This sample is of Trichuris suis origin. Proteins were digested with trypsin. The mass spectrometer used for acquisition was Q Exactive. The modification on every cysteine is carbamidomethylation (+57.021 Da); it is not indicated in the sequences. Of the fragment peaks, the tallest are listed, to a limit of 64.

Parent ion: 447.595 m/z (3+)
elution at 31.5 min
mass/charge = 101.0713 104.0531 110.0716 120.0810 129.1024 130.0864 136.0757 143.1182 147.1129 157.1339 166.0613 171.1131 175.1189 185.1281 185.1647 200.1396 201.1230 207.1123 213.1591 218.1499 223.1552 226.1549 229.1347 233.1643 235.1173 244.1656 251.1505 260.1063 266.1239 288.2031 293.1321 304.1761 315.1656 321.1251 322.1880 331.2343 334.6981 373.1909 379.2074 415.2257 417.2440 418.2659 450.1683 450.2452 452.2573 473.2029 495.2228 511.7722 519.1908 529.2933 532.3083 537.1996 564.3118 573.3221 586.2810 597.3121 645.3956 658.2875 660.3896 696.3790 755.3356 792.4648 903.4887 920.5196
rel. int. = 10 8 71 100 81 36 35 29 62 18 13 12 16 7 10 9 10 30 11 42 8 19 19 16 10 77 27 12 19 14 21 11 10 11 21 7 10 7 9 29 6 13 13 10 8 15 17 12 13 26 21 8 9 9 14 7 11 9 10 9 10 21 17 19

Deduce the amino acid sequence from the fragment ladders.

With m/z 447.595 and charge 3+, the precursor has a neutral mass of 1339.763 Da.

y series | from C-terminus | start H2O + H+ (19.018):
y1 147.1129: +128.0951 = K
y2 218.1499: +71.0370 = A
y3 331.2343: +113.0844 = L/I
y4 418.2659: +87.0316 = S
y5 532.3083: +114.0424 = N
y6 645.3956: +113.0873 = L/I
y7 792.4648: +147.0692 = F
y8 920.5196: +128.0548 = Q
The gap from the last y ion to the whole peptide (MH+) is 420.25, which corresponds to an open gap

Reading from the N-terminal end, the b series starts at a proton (1.007):
b2 171.1131: +170.1058 = tentatively A + V, or G + L/I, order unknown
b(n) 696.3790: +525.2659 = an open gap

Across the two ladders, b 171.1131 to the complement of y 920.5196: 250.15 = tentatively H + L/I, order unknown

The steps fix <170.1058><250.15>QFLNSLAK, where a mass stands for residues that they leave open. L stands for leucine or isoleucine, which have the same mass.

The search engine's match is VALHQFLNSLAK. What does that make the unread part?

Gap 170.1058 -> VA (170.106)
Gap 250.15 -> LH (250.143)
Calculated mass 1339.761 Da; observed 1339.763 Da.

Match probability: 99%
Peak annotations: immonium Q (101.0713), immonium H (110.0716), immonium F (120.0810), y1-H2O (129.1024), y1-NH3 (130.0864), a2 (143.1182), y1 (147.1129), int AL-CO (157.1339), b2 (171.1131), int AL (185.1281), y2-H2O (200.1396), y2-NH3 (201.1230), y2 (218.1499), int LH-CO (223.1552), int LH (251.1505), int HQ (266.1239), int LNS (315.1656), int ALH (322.1880), y3 (331.2343), int LHQ (379.2074), y4 (418.2659), int ALHQ (450.2452), y9²⁺ (529.2933), y5 (532.3083), y6 (645.3956), b6 (696.3790), y7 (792.4648), y8-NH3 (903.4887), y8 (920.5196)